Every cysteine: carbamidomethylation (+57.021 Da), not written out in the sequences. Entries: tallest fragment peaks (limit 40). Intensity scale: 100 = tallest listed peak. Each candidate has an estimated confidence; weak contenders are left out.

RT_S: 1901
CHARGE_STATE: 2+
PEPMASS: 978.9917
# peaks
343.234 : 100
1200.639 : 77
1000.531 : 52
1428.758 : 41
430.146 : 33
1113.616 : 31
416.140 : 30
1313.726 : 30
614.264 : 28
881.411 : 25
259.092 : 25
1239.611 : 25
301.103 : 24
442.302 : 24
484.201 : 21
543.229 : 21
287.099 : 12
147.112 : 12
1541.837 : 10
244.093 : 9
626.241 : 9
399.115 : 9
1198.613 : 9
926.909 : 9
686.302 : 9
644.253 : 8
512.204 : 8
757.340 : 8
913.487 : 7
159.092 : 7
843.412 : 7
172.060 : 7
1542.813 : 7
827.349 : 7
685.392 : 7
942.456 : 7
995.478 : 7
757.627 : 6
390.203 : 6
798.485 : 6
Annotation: y1 = 147.112, y3 = 343.234, y4 = 442.302, y6 = 685.392, y7 = 798.485, y8 = 913.487, y9 = 1000.531, y10 = 1113.616, y11 = 1200.639, y12 = 1313.726, y13 = 1428.758, y14 = 1541.837, b3 = 287.099, b4 = 416.140, b6 = 644.253, b7 = 757.340, b4-NH3 = 399.115, b5-NH3 = 512.204, b6-H2O = 626.241, b8-NH3 = 827.349, int. NE = 244.093
Best hit: DGNELDLSLSDLNEVPVK
ID confidence: confident
Next best: -
Formula: C83H137N21O33
Monoisotopic mass: 1955.9688 Da
Source protein: Leucine-rich repeat-containing protein 59 (LRRC59, Q96AG4)
Location: 16-33
Organism: Homo sapiens
Neutral mass: 1955.969 Da
Residues the ladder does not order: D1-N3, N13-E14, P16-V17

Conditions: Biological source: Homo sapiens. Frag. method: HCD.